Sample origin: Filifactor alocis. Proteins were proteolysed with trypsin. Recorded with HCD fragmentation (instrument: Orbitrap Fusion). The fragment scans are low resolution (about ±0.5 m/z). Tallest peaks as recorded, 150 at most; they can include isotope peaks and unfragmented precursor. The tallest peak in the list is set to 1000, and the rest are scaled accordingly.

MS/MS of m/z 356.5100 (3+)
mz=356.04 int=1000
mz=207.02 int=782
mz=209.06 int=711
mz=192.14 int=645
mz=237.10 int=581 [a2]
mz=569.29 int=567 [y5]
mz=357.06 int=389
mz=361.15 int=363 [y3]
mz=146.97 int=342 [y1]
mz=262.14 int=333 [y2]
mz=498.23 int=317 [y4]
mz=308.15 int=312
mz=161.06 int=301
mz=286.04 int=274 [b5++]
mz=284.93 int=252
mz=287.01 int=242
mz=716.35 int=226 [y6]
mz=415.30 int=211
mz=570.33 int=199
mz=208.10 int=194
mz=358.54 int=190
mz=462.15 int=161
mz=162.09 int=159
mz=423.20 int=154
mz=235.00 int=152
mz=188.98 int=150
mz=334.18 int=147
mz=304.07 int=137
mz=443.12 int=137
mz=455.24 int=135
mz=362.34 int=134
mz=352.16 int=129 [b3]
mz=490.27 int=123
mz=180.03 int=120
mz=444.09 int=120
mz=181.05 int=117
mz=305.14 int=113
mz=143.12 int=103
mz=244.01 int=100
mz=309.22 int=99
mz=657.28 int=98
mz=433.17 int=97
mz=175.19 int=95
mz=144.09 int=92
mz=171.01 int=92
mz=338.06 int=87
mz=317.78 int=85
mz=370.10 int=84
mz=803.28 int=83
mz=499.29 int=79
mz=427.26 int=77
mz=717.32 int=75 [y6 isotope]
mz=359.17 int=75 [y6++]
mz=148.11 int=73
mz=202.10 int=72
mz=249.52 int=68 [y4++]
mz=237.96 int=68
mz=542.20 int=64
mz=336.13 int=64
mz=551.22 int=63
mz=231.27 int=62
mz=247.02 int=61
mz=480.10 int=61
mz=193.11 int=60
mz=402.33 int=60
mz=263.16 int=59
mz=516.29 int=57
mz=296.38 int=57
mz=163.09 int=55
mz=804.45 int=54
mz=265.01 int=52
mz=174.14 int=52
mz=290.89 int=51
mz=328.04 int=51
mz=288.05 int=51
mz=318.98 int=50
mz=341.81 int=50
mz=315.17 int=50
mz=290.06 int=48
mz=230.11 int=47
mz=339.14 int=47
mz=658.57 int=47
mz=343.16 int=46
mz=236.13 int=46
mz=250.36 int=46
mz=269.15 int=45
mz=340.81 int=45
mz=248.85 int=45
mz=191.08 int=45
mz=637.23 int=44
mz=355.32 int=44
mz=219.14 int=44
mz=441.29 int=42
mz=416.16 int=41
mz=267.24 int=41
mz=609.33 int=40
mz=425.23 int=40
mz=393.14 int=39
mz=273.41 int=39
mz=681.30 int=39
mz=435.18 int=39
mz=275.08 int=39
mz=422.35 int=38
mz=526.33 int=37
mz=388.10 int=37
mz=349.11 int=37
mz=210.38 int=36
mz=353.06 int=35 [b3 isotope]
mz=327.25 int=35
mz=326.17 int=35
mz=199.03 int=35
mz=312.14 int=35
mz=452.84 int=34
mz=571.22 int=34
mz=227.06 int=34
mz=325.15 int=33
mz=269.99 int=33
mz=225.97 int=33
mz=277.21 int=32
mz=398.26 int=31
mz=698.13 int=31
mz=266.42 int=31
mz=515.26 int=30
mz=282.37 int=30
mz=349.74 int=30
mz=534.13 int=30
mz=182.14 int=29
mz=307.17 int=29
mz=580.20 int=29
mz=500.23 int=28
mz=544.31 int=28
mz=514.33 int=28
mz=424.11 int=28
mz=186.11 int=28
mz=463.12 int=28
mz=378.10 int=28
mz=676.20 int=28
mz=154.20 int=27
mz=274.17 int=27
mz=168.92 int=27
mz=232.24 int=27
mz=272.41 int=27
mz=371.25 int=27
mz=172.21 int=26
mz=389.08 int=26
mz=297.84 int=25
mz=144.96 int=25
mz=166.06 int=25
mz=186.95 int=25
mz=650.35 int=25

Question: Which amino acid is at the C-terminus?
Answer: Lysine, written K.

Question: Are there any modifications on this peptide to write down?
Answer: None.

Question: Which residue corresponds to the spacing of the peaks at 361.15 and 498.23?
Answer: The residue mass of histidine (H) is 137.06, which matches the gap of 137.08.

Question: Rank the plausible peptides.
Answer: YTSFAHVDK
ID confidence: 99%

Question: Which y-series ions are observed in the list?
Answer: y1, y2, y3, y4, y5 and y6.

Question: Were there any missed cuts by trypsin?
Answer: There are none.

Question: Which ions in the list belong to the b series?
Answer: b3 and b5.

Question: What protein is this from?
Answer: Aminotransferase (HMPREF0389_00952, D6GQH7), residues 216 to 224.